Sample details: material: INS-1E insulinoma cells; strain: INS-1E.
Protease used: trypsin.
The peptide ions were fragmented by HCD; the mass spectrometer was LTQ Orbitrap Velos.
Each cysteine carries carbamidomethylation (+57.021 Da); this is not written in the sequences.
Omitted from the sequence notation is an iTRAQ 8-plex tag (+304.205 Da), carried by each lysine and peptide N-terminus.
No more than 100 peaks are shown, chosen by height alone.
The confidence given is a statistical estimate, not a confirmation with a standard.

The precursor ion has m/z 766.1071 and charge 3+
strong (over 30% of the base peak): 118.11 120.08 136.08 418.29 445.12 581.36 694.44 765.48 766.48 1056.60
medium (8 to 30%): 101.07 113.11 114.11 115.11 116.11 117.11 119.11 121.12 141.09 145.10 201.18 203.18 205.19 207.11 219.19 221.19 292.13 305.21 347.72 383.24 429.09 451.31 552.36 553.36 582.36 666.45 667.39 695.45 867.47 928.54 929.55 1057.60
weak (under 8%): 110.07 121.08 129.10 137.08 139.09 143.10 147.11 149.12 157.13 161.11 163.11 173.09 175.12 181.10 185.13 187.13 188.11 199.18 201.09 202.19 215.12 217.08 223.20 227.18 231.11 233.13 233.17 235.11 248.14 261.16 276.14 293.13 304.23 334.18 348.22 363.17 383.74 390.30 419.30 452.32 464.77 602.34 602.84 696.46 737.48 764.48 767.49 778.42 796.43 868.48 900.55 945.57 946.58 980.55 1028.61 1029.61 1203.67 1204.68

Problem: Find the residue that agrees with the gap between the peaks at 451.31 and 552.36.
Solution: Gap 101.05: threonine (T), residue mass 101.05.

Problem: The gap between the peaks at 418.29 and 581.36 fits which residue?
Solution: With a residue mass of 163.06, tyrosine (Y) matches the gap of 163.07.

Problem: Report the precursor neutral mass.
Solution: First m/z − 1.00728, then × 3: 2295.299 Da.

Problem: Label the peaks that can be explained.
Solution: imm Q at 101.07 | reporter ion at 113.11 | reporter ion at 114.11 | reporter ion at 115.11 | reporter ion at 116.11 | reporter ion at 117.11 | reporter ion at 118.11 | reporter ion at 119.11 | reporter ion at 121.12 | imm Y at 136.08 | imm Y+i at 137.08 | int IA-CO at 157.13 | int AE-CO at 173.09 | int IA at 185.13 | int LL-CO at 199.18 | int AE at 201.09 | int AY-CO at 207.11 | int DT at 217.08 | int LL at 227.18 | int FL-CO at 233.17 | int AY at 235.11 | int QF-CO at 248.14 | int FL at 261.16 | int QF at 276.14 | int YQ at 292.13 | int YQ+i at 293.13 | cleaved tag at 305.21 | int AYQ at 363.17 | a1 at 390.30 | b1 at 418.29 | b1+i at 419.30 | y1 at 451.31 | y1+i at 452.32 | y2 at 552.36 | y2+i at 553.36 | b2 at 581.36 | b2+i at 582.36 | a3 at 666.45 | y3 at 667.39 | b3 at 694.44 | b3+i at 695.45 | b3+2i at 696.46 | y4-H2O at 778.42 | y4 at 796.43 | y5 at 867.47 | y5+i at 868.48 | a5 at 900.55 | b5 at 928.54 | b5+i at 929.55 | y6 at 980.55 | a6 at 1028.61 | a6+i at 1029.61 | b6 at 1056.60 | b6+i at 1057.60 | b7 at 1203.67 | b7+i at 1204.68

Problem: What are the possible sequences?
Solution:
#1 LYIAYQFLLAEDTK: very strong, 99%

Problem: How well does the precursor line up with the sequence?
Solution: Calculated m/z: 766.1065; error: +0.8 ppm.

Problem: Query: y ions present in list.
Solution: y1, y2, y3, y4, y5 and y6.

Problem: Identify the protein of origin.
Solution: Structural maintenance of chromosomes protein (Smc2, D4A5Q2, Rattus norvegicus), residues 233 to 246 (not unique: other genes encoding it, 1).

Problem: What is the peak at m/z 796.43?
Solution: The ion observed at m/z 796.43 is y4. It represents the last 4 residues (EDTK), charge 1+.